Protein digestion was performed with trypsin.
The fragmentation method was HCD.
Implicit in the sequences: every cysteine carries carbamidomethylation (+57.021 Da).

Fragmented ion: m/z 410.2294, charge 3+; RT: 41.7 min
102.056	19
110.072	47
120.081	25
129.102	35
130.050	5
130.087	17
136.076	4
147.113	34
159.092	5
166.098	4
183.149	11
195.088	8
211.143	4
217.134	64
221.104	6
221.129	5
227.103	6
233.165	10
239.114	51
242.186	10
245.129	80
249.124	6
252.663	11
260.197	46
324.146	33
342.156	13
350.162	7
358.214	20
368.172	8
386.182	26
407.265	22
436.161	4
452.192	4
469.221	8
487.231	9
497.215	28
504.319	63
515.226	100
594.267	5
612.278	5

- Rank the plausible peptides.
  HTFEPLPFLK 99%

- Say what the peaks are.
  147.11 [y1], 260.20 [y2], 407.27 [y3], 504.32 [y4], 252.66 [y4++], 239.11 [b2], 386.18 [b3], 515.23 [b4], 612.28 [b5], 129.10 [y1-H2O], 130.09 [y1-NH3], 242.19 [y2-H2O], 221.10 [b2-H2O], 368.17 [b3-H2O], 497.22 [b4-H2O], 594.27 [b5-H2O], 487.23 [a4], 183.15 [internal-PL-CO], 211.14 [internal-PL], 217.13 [internal-PF-CO], 221.13 [internal-TF-CO], 227.10 [internal-EP], 245.13 [internal-PF], 249.12 [internal-TF], 358.21 [internal-LPF], 102.06 [imm. E], 110.07 [imm. H], 120.08 [imm. F]